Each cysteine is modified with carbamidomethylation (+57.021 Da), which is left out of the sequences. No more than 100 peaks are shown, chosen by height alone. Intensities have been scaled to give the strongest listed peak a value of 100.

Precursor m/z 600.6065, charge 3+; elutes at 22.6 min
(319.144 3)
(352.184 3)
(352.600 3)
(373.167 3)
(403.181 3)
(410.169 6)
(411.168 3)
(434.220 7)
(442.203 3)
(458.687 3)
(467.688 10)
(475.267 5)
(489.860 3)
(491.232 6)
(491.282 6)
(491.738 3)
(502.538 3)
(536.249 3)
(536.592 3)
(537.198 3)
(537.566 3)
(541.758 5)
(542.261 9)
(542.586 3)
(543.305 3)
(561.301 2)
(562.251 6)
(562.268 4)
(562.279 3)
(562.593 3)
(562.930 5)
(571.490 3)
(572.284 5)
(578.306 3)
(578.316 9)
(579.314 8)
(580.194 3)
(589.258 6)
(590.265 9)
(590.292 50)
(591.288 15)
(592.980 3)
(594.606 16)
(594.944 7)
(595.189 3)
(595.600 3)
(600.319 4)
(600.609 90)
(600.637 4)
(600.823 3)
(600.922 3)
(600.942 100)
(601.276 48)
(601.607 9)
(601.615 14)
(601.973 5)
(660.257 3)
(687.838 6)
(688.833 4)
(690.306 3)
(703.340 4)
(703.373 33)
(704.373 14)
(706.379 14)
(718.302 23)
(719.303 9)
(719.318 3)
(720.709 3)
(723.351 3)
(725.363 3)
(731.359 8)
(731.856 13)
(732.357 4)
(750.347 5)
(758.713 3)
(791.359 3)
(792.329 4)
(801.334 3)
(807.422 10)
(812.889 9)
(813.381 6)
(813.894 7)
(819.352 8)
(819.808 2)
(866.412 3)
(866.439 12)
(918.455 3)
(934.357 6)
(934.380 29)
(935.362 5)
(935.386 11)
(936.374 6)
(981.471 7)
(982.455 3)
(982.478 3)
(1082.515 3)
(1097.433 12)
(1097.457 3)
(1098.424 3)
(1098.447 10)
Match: DRTSEETDYIDDRGK
ID confidence: confident, 99%
Modified residues: none; Formula: C72H114N22O32; Monoisotopic mass: 1798.7969 Da; Precursor mass error: +0.4 ppm; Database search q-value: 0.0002; Source protein: SDR family oxidoreductase (NEF87_001311, A0ABY6HND7); Residues: 72-86; Protein's organism: Candidatus Lokiarchaeum; Measured neutral mass: 1798.798 Da
Peaks accounted for: 600.609 (precursor(3+)), 590.292 (y5), 703.373 (y6), 934.380 (b8), 718.302 (b6), 594.606 (precursor-H2O(3+)), 704.373 (y6 isotope), 1097.433 (b9), 866.439 (y7), 935.386 (b8 isotope), 467.688 (b8(2+)), 719.303 (b6 isotope), 819.352 (b7), 981.471 (y8), 594.944 (precursor-H2O(3+) isotope), 491.232 (y8(2+)), 589.258 (b5), 572.284 (y5-H2O), 541.758 (y9(2+)), 475.267 (y4), 562.268 (y14(3+)), 982.478 (y8 isotope), 352.184 (y6(2+)), 458.687 (b8-H2O(2+)), 491.738 (y8(2+) isotope), 1082.515 (y9), 442.203 (b4-H2O), 791.359 (a7), 690.306 (a6), 801.334 (b7-H2O)

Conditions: The sample analysed here came from Candidatus Lokiarchaeum ossiferum. Experimental condition: material: formaldehyde-crosslinked cell lysate; treatment: IgG beads (control); extract: immunoprecipitation, on-bead digest. Digestion enzyme: trypsin. The peptides were measured on timsTOF HT.